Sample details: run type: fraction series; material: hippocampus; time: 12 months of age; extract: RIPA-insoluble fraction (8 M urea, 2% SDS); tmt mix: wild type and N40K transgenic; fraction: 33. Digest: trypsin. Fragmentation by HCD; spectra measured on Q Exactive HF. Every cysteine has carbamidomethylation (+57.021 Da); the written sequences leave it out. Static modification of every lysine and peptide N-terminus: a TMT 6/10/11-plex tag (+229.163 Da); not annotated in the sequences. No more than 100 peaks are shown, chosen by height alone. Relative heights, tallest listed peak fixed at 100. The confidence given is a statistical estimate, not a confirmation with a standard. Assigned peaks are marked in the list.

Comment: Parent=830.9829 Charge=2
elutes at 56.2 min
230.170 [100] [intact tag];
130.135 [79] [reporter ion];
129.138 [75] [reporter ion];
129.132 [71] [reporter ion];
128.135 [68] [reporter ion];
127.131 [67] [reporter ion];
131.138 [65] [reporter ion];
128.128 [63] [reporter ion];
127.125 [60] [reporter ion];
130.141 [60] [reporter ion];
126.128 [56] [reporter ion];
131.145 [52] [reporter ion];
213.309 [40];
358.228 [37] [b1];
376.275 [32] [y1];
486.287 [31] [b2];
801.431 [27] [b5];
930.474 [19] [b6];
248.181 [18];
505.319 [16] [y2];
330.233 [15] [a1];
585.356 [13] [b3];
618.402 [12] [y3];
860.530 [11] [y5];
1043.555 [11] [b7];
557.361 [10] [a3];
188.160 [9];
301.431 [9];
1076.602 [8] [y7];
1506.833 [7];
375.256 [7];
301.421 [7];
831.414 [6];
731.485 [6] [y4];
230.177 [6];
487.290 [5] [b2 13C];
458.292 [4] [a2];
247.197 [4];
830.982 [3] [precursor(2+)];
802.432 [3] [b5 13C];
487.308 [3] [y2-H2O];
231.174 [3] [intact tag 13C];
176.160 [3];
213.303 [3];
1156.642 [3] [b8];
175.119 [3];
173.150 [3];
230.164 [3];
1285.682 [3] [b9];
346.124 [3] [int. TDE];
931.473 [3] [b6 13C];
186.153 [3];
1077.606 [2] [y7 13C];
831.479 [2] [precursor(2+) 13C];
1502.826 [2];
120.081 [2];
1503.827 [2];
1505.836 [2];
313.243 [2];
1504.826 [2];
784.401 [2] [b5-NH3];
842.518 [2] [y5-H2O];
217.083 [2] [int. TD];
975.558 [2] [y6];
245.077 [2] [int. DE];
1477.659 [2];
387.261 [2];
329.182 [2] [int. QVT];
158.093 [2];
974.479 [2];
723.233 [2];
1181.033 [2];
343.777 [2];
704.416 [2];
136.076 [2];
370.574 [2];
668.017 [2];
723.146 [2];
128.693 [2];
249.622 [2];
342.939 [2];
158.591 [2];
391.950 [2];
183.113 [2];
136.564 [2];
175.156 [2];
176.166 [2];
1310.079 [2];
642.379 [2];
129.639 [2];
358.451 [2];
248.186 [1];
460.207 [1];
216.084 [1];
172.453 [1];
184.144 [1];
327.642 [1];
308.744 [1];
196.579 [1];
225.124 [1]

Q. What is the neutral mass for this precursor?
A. 1659.951 Da, from (m/z − 1.00728) × 2.

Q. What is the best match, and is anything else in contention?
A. QQVTDELLEK - very high

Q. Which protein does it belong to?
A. F-box/LRR-repeat protein 17 (Fbxl17, Q9QZN1), residues 371 to 380.